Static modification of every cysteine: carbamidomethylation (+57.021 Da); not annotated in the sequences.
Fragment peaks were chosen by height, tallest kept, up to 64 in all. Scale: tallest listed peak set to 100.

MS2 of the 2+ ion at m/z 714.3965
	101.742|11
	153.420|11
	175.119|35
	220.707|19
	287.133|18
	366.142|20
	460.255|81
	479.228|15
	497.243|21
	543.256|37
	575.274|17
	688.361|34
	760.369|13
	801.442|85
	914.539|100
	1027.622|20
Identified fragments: 175.119 y1; 460.255 y4; 575.274 y5; 688.361 y6; 801.442 y7; 914.539 y8; 1027.622 y9; 287.133 b4; 497.243 b6-NH3
Proposed sequence: GAGTNIIIIDGVER
Confidence: 99%
Chemical formula: C61H106N18O21 | Share of listed intensity explained: 77% | Backbone bonds with an ion: 8 of 13 | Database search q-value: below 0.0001 | From protein: UDP-N-acetylglucosamine 1-carboxyvinyltransferase 2 (murA2, Q97QW6) | Protein positions: 209-222 | Species: Streptococcus pneumoniae | Precursor neutral mass: 1426.778 Da

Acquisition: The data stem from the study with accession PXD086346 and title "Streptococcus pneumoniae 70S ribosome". The origin of the sample is Streptococcus pneumoniae TIGR4. The study checks for ribosomal protein bL27 and its N-terminal processing in purified 70S ribosomes of Streptococcus pneumoniae. Ribosomes from wild-type TIGR4 are compared with those from a TIGR4 mutant lacking the Prp protease, one run each. The sample: strain: TIGR4; material: purified 70S ribosome; genotype: wild type; extract: in-gel trypsin digest, three gel slices. Digest: trypsin. The peptides were measured on Q Exactive HF.